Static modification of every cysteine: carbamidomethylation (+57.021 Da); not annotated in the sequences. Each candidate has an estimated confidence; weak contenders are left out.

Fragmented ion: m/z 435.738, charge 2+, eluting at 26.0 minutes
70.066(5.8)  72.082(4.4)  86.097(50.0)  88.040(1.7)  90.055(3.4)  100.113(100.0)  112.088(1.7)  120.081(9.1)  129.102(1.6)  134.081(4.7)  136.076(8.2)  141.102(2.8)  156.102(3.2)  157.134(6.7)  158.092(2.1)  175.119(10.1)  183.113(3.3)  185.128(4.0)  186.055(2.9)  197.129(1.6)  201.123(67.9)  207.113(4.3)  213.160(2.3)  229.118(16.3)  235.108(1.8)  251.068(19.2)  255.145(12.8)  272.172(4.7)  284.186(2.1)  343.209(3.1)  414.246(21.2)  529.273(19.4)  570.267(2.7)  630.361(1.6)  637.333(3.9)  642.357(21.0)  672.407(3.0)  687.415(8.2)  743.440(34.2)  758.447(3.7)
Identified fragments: 70.066 is imm. P; 86.097 is imm. L/I; 88.040 is a1; 112.088 is imm. R-NH3; 158.092 is y1-NH3; 175.119 is y1; 201.123 is a2; 229.118 is b2; 255.145 is y2-NH3; 272.172 is y2; 343.209 is y3; 414.246 is y4; 529.273 is y5; 642.357 is y6
Matches:
- DILDAAPR [0.99]
PTMs: none | Elemental formula: C37H63N11O13 | Cleavages seen: 6 of 7 | Taxon: Myxococcus xanthus | Residues whose order the peaks leave open: D1-I2

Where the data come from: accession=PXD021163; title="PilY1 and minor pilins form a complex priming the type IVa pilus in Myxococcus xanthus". Sample species: Myxococcus xanthus DK 1622. Conditions of this sample: strain: DK1622 derivative. Protein cleavage by trypsin. Note that the instrument was Q Exactive.